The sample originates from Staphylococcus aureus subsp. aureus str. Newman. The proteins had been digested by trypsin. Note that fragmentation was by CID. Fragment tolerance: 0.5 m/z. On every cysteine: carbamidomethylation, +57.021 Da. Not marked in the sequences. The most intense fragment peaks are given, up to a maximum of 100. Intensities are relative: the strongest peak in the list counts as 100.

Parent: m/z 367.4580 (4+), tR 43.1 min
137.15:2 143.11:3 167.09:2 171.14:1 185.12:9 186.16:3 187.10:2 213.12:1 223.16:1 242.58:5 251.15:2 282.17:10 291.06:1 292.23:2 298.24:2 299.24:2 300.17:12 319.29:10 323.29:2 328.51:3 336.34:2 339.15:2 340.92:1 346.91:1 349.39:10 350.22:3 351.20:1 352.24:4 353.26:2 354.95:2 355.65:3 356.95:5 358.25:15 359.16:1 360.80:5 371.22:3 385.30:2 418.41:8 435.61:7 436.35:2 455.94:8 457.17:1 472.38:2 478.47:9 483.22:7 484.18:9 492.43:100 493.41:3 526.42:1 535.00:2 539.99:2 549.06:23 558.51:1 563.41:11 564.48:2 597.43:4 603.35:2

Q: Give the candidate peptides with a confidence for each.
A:
1. TLHPAVHGGILADR[+10.0083] | very high, 99%

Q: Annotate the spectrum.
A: 185.12 = y1 | 282.17 = y2-18 | 299.24 = y5^2+ | 300.17 = y2 | 352.24 = b3 | 371.22 = y3 | 484.18 = y4 | 492.43 = b10^2+ | 549.06 = b11^2+ | 597.43 = y5

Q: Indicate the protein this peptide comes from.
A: Bifunctional purine biosynthesis protein PurH (purH, A6QFT1), residues 64 to 77.

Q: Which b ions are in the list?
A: b3, b10 and b11.

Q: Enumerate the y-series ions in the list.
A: y1, y2, y3, y4 and y5.